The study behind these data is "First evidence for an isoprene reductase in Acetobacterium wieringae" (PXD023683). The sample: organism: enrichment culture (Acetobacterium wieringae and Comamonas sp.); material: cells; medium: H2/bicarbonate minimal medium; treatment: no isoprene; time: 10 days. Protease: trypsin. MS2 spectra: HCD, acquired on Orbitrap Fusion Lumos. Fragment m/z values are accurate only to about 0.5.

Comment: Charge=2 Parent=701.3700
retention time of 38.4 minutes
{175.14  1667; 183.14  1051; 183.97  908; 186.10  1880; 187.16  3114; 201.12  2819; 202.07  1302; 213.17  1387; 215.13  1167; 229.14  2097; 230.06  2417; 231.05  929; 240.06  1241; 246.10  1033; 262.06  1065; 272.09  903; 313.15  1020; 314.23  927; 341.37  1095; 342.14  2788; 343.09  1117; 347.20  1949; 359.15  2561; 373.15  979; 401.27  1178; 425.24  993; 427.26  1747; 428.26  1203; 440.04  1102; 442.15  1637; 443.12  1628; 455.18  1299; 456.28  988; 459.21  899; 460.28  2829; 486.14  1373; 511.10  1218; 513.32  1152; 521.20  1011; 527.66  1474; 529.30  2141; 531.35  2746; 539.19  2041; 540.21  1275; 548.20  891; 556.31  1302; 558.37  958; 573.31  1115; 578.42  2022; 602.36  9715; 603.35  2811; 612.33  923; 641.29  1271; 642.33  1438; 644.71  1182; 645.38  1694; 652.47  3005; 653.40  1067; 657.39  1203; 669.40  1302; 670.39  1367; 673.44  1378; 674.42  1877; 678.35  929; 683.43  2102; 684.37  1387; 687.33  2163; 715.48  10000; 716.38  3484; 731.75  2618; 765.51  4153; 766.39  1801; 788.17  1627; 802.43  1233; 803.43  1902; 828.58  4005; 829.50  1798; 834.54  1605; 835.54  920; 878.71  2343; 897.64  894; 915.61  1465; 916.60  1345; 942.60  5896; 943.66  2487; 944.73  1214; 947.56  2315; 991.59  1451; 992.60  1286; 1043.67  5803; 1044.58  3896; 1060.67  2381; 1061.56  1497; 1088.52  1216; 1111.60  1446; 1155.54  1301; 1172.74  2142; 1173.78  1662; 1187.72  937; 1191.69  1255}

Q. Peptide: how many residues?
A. 13 residues in total.

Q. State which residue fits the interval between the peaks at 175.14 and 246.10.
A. A gap of 70.96 fits alanine (A), residue mass 71.04.

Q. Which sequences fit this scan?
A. NDETNLIAAITAR
Reliability: 99%

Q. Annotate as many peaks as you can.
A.
| m/z | ion |
|---|---|
| 175.14 | y1 |
| 213.17 | b2-NH3 |
| 229.14 | y2-NH3 |
| 230.06 | b2 |
| 246.10 | y2 |
| 342.14 | b3-NH3 |
| 347.20 | y3 |
| 359.15 | b3 |
| 442.15 | b4-H2O |
| 460.28 | y4 or b4 |
| 513.32 | y5-H2O or y10-H2O^2 |
| 531.35 | y5 |
| 556.31 | b5-H2O |
| 602.36 | y6 |
| 603.35 | y6 M+1 |
| 687.33 | b6 |
| 715.48 | y7 |
| 716.38 | y7 M+1 |
| 828.58 | y8 |
| 829.50 | y8 M+1 |
| 942.60 | y9 |
| 943.66 | y9 M+1 |
| 1043.67 | y10 |
| 1044.58 | y10 M+1 |
| 1172.74 | y11 |
| 1173.78 | y11 M+1 |

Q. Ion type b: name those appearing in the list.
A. b2, b3 and b6.

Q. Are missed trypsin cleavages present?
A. No missed sites.